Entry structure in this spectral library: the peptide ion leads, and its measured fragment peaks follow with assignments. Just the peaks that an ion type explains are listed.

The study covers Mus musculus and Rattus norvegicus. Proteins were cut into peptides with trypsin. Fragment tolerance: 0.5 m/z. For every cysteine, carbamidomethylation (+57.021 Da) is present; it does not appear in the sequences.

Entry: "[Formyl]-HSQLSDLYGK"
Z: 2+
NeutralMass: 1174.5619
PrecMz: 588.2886
moz: [204.1,235.1,363.1,367.2,381.1,480.2,481.3,494.3,515.4,678.3,682.4,683.5,791.4,795.5,923.5,1010.6]
y: [20,21,26,20,20,100,21,25,47,45,59,20,21,35,25,18]
annotation: ["y2+","b2-H2O+","b3-H2O+","y3+","b3+","y4+","y4+ 13C","b4+","b9++","b6-H2O+","y6+","y6+ 13C","b7-H2O+","y7+","y8+","y9+"]
Conf.: 85%